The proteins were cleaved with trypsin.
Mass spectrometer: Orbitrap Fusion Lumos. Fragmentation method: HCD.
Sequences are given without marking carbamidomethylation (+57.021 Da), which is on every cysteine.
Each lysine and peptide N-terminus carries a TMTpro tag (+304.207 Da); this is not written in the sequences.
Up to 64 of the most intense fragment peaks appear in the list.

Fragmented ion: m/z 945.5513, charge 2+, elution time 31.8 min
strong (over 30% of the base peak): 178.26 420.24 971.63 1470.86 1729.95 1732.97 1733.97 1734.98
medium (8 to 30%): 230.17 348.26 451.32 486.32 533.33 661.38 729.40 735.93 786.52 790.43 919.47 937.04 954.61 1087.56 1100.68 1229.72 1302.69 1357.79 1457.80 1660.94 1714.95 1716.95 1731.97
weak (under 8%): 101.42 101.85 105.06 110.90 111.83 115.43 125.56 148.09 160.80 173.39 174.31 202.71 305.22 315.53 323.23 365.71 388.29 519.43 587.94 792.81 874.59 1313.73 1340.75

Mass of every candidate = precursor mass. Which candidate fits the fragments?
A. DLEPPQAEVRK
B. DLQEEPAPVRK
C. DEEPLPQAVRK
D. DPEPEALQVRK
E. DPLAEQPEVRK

The answer is B, DLQEEPAPVRK. b and y ions matched: 6 for A, 15 for B, 4 for C, 4 for D and 4 for E.

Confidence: near certain, 99%
Interpreted peaks: 305.22 (intact tag), 420.24 (b1), 451.32 (y1), 486.32 (y6++), 533.33 (b2), 661.38 (b3), 735.93 (y10++), 786.52 (y4-NH3), 790.43 (b4), 874.59 (y5), 919.47 (b5), 937.04 (p-NH3++), 954.61 (y6-NH3), 971.63 (y6), 1087.56 (b7), 1100.68 (y7), 1229.72 (y8), 1340.75 (y9-NH3), 1357.79 (y9), 1470.86 (y10)